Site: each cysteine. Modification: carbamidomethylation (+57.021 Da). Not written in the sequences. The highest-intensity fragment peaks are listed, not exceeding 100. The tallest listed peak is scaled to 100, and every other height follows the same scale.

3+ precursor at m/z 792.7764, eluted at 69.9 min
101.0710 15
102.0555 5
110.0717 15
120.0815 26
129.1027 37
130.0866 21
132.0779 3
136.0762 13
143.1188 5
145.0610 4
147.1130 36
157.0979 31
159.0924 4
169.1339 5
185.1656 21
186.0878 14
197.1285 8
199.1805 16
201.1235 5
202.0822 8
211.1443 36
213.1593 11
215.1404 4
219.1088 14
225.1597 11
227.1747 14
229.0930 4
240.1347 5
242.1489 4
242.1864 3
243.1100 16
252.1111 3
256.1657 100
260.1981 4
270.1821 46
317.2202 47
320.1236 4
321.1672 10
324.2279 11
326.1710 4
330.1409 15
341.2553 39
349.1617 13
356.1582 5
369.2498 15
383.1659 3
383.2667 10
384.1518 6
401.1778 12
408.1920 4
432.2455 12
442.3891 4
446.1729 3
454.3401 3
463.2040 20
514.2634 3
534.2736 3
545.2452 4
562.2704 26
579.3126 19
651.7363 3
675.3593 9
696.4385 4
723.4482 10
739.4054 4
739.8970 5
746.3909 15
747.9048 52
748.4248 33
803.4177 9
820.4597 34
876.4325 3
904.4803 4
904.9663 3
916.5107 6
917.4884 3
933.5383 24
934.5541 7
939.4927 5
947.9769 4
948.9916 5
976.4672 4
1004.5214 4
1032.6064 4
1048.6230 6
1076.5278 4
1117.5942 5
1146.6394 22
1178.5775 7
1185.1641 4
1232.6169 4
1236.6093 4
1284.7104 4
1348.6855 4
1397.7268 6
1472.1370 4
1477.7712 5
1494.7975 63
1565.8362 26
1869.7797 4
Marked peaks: 147.1130 [y1+ +K] | 260.1981 [y2+ +L] | 317.2202 [y3+ +G] | 432.2455 [y4+ +D] | 579.3126 [y5+ +F] | 820.4597 [y8+ +AGL] | 933.5383 [y9+ +I] | 1032.6064 [y10+ +V] | 1146.6394 [y11+ +N] | 1397.7268 [y14+ +GGH] | 1494.7975 [y15+ +P] | 747.9048 [y15++] | 1565.8362 [y16+ +A] | 904.4803 [y19++ +GGQ] | 947.9769 [y20++ +S] | 1004.5214 [y21++ +L] | 157.0979 [b2+ +VG] | 256.1657 [b3+ +V] | 369.2498 [b4+ +I] | 130.0866 [y1-NH3+] | 242.1864 [y2-H2O+] | 675.3593 [y6-NH3+] | 803.4177 [y8-NH3+] | 916.5107 [y9-NH3+] | 1477.7712 [y15-NH3+] | 739.4054 [y15-NH3++] | 939.4927 [y20-NH3++] | 129.1027 [a2+] | 341.2553 [a4+] | 145.0610 [SG internal] | 185.1656 [VI-CO internal] | 186.0878 [GQ internal] | 199.1805 [IL-CO internal] | 201.1235 [LS internal] | 202.0822 [SGG internal] | 213.1593 [VI internal] | 227.1747 [IL internal] | 242.1489 [IAG internal] | 243.1100 [GGQ internal] | 252.1111 [HN internal] | 270.1821 [GVI internal] | 320.1236 [FDG internal] | 330.1409 [SGGQ internal] | 349.1617 [PGGH internal] | 383.2667 [GVIL internal] | 463.2040 [PGGHN internal] | 562.2704 [PGGHNV internal] | 101.0710 [immonium Q] | 110.0717 [immonium H] | 120.0815 [immonium F]
Call: VGVILSGGQAPGGHNVIAGLFDGLK [99%]
Modified residues: none
Elemental formula: C107H174N30O31
Explained intensity: 74%
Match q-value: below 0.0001
Neutral mass: 2375.307 Da
Order not fixed by the main ion series: V1-G2, G7-Q9, G12-H14, A18-L20

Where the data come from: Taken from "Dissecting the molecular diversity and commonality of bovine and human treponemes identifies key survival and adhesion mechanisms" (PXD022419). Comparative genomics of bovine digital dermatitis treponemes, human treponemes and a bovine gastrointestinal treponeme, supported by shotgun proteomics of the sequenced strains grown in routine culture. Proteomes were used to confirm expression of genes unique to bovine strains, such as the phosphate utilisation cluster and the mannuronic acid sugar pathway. Experimental condition: material: cell pellet. Digestion enzyme: trypsin. MS instrument: Q Exactive.